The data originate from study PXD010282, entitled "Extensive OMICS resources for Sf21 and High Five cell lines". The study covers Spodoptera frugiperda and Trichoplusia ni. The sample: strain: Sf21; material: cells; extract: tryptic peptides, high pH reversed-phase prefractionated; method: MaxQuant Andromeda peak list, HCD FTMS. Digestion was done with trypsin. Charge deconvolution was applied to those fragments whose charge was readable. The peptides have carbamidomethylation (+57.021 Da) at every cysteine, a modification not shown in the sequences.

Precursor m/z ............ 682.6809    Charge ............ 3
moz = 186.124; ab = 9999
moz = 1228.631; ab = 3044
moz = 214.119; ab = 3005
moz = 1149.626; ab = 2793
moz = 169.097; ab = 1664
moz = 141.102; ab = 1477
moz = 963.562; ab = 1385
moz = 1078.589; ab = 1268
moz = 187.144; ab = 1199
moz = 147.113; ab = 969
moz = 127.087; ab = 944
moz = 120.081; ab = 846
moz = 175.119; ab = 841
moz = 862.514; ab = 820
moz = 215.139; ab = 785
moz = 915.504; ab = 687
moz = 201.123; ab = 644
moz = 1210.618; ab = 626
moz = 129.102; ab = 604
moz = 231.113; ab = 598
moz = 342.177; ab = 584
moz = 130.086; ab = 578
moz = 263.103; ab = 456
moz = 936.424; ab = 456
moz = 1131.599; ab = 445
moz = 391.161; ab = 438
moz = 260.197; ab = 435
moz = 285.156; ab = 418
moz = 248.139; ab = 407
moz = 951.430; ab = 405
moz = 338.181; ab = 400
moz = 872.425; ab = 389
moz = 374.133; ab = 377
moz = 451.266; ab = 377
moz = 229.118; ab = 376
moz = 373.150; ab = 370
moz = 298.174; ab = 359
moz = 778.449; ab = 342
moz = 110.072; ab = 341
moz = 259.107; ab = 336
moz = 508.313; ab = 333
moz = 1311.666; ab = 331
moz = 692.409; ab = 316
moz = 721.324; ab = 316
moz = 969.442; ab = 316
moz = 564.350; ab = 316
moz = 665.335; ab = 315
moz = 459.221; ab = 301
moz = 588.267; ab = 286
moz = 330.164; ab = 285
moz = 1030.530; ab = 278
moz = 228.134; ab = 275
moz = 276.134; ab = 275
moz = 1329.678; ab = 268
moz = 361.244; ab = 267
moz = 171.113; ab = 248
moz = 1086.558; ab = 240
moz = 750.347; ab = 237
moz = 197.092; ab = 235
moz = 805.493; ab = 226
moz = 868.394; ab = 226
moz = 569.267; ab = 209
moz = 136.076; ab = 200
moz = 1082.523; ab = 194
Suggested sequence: NVQFDITPTDHNGVFTIK
ID confidence: 99%
Modified residues: none; Chemical formula: C92H140N24O29; Calculated mass: 2045.0218 Da; Share of listed intensity explained: 59%; Backbone bonds with an ion: 11 of 17; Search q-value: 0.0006; Neutral mass: 2045.021 Da; Order not shown by the fragments: N1-V2, F4-I6, P8-T9, N12-V14
Peak labels:
moz = 186.124; ab = 9999; label = a(2)
moz = 1228.631; ab = 3044; label = y(11)
moz = 214.119; ab = 3005; label = b(2)
moz = 1149.626; ab = 2793; label = unknown
moz = 169.097; ab = 1664; label = unknown
moz = 141.102; ab = 1477; label = unknown
moz = 963.562; ab = 1385; label = unknown
moz = 1078.589; ab = 1268; label = unknown
moz = 187.144; ab = 1199; label = int. IT-CO
moz = 147.113; ab = 969; label = y(1)
moz = 127.087; ab = 944; label = unknown
moz = 120.081; ab = 846; label = imm. F
moz = 175.119; ab = 841; label = unknown
moz = 862.514; ab = 820; label = unknown
moz = 215.139; ab = 785; label = int. IT
moz = 915.504; ab = 687; label = y(8)
moz = 201.123; ab = 644; label = int. DI-CO
moz = 1210.618; ab = 626; label = y(11)-H2O
moz = 129.102; ab = 604; label = y(1)-H2O
moz = 231.113; ab = 598; label = unknown
moz = 342.177; ab = 584; label = b(3)
moz = 130.086; ab = 578; label = y(1)-NH3
moz = 263.103; ab = 456; label = int. FD
moz = 936.424; ab = 456; label = unknown
moz = 1131.599; ab = 445; label = unknown
moz = 391.161; ab = 438; label = int. QFD
moz = 260.197; ab = 435; label = y(2)
moz = 285.156; ab = 418; label = unknown
moz = 248.139; ab = 407; label = int. QF-CO
moz = 951.430; ab = 405; label = unknown
moz = 338.181; ab = 400; label = unknown
moz = 872.425; ab = 389; label = unknown
moz = 374.133; ab = 377; label = unknown
moz = 451.266; ab = 377; label = unknown
moz = 229.118; ab = 376; label = int. DI
moz = 373.150; ab = 370; label = unknown
moz = 298.174; ab = 359; label = unknown
moz = 778.449; ab = 342; label = y(7)
moz = 110.072; ab = 341; label = imm. H
moz = 259.107; ab = 336; label = unknown
moz = 508.313; ab = 333; label = y(4)
moz = 1311.666; ab = 331; label = y(12)-H2O
moz = 692.409; ab = 316; label = unknown
moz = 721.324; ab = 316; label = unknown
moz = 969.442; ab = 316; label = unknown
moz = 564.350; ab = 316; label = unknown
moz = 665.335; ab = 315; label = unknown
moz = 459.221; ab = 301; label = unknown
moz = 588.267; ab = 286; label = unknown
moz = 330.164; ab = 285; label = int. DIT
moz = 1030.530; ab = 278; label = y(9)
moz = 228.134; ab = 275; label = int. VQ
moz = 276.134; ab = 275; label = int. QF
moz = 1329.678; ab = 268; label = y(12)
moz = 361.244; ab = 267; label = y(3)
moz = 171.113; ab = 248; label = unknown
moz = 1086.558; ab = 240; label = unknown
moz = 750.347; ab = 237; label = unknown
moz = 197.092; ab = 235; label = b(2)-NH3
moz = 805.493; ab = 226; label = unknown
moz = 868.394; ab = 226; label = unknown
moz = 569.267; ab = 209; label = unknown
moz = 136.076; ab = 200; label = unknown
moz = 1082.523; ab = 194; label = unknown